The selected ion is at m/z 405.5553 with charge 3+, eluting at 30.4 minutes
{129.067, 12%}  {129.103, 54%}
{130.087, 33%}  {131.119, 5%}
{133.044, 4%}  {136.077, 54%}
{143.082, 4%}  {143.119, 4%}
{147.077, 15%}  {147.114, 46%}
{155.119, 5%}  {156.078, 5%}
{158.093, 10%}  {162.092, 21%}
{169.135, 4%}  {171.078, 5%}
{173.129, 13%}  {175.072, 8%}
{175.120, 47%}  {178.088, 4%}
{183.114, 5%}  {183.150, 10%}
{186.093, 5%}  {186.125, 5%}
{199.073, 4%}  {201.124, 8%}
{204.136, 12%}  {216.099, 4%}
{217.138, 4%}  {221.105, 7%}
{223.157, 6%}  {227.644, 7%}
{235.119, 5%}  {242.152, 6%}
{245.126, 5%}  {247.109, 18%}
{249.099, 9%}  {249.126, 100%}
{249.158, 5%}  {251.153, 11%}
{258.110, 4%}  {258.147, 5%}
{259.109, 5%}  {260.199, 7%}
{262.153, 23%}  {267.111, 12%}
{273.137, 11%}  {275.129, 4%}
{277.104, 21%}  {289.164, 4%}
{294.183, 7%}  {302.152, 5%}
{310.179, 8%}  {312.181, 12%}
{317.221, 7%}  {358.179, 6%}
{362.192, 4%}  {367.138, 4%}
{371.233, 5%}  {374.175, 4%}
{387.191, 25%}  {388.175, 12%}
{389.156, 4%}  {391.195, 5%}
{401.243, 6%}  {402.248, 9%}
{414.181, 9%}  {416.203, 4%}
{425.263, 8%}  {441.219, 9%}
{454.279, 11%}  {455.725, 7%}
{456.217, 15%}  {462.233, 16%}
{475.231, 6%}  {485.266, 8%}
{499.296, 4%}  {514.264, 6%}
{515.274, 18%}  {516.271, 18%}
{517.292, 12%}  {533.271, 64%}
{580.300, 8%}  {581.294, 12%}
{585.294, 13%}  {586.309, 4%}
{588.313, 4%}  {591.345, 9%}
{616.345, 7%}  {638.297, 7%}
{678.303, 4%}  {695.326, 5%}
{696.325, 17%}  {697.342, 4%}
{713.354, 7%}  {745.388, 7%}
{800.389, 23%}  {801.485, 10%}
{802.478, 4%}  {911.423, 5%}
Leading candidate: FEHPLHHLGK 99%
Mods: none
Elemental formula: C57H83N17O13
Theoretical neutral mass: 1213.6356 Da
Precursor mass error: +6.9 ppm
Share of listed intensity explained: 27%
Protein match: Thioredoxin domain-containing protein (A0A8R2AG19)
Location: 312-321
Observed mass: 1213.644 Da
Residues the ladder does not order: F1-H3, P4-L5
Matched peaks:
129.103: y1-H2O
130.087: y1-NH3
147.114: y1
186.125: y2-H2O
204.136: y2
227.644: y4++
249.126: a2
259.109: b2-H2O
317.221: y3
401.243: y7++
414.181: b3
454.279: y4
485.266: internal HPLH
591.345: y5
801.485: y7

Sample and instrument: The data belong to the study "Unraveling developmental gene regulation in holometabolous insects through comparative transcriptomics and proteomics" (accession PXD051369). The material is from Bombyx mori. The sample: material: whole animal; time: egg, freshly laid (white); stage: egg. Proteins were subjected to digestion with trypsin. Fragment spectra were generated by HCD and measured on Orbitrap Exploris 480.